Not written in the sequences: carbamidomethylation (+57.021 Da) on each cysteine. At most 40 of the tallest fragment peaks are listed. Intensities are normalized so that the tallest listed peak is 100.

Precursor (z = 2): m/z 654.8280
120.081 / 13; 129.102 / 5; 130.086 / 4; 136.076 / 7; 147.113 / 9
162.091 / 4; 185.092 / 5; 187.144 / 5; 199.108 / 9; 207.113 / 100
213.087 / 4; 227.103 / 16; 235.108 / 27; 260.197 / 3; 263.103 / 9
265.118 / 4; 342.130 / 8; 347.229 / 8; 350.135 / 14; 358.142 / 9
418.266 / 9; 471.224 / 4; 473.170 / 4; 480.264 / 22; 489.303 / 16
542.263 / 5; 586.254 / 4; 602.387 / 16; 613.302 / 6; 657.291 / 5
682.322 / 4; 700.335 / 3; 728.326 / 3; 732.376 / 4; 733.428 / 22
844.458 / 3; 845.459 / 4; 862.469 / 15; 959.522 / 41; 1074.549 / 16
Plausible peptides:
#1 SFDPEMLAASIK (confidence 99%)
Modified residues: none
Formula: C58H93N13O19S
Theoretical neutral mass: 1307.6431 Da
Share of listed intensity explained: 90%
Backbone bonds with an ion: 10 of 11
Neutral mass: 1307.641 Da
Specificity: one end was not made by the enzyme
Stretches of unproven order: S1-F2
Ion assignments:
207.11,a2
959.52,y9
235.11,b2
733.43,y7
480.26,y9++
1074.55,y10
602.39,y6
227.10,int PE
489.30,y5
862.47,y8
350.14,b3
120.08,imm. F
263.10,int FD
418.27,y4
147.11,y1
199.11,int PE-CO
358.14,int PEM
347.23,y3
342.13,int DPE
613.30,int PEMLAA
129.10,y1-H2O
185.09,int DP-CO
542.26,int PEMLA
471.22,int PEML
130.09,y1-NH3
213.09,int DP
473.17,int DPEM
844.46,y8-H2O
260.20,y2

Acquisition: The enzyme used for digestion was trypsin. Spectra from Orbitrap Exploris 480, fragmentation method HCD.